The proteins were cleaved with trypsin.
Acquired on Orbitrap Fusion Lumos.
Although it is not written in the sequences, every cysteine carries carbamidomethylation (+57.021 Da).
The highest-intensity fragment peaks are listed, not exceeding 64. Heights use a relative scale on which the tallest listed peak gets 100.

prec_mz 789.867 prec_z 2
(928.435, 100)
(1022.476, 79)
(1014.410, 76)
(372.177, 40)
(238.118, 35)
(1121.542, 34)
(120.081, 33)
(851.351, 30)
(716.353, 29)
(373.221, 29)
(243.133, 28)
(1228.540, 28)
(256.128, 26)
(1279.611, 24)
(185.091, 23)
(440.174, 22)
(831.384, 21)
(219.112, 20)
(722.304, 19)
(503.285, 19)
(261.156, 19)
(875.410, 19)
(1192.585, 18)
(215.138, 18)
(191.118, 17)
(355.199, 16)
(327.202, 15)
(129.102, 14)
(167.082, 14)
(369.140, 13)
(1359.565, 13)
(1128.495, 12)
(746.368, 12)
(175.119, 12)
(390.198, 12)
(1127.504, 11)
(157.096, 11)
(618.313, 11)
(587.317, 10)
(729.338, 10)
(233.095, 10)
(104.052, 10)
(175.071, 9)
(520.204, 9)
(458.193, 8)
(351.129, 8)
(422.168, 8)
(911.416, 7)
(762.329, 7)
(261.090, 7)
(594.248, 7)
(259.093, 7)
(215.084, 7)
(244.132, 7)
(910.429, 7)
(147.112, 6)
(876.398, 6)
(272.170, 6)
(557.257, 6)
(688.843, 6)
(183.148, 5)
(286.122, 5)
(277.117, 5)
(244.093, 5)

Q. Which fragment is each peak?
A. {"y(8)": 1022.476, "internal PSA-H2O": 238.118, "y(9)": 1121.542, "imm(F)": 120.081, "internal PSA": 256.128, "y(11)": 1279.611, "b(5)-H2O": 440.174, "y(4)": 503.285, "y(2)": 261.156, "y(7)": 875.410, "y(10)": 1192.585, "internal PSAV": 355.199, "y(1)-H2O": 129.102, "b(4)-H2O": 369.140, "y(6)": 746.368, "y(3)": 390.198, "y(5)": 618.313, "y(6)-NH3": 729.338, "a(2)": 175.071, "internal FEQD": 520.204, "b(5)": 458.193, "y(2)-NH3": 244.132, "y(1)": 147.112, "b(6)": 557.257, "y(12)²⁺": 688.843}

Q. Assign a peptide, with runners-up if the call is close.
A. DSPSAVFEQDLENK
Estimated probability: 99%

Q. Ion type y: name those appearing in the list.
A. y1, y2, y3, y4, y5, y6, y7, y8, y9, y10, y11 and y12.

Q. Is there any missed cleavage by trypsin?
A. No, none.

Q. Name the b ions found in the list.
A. b5 and b6.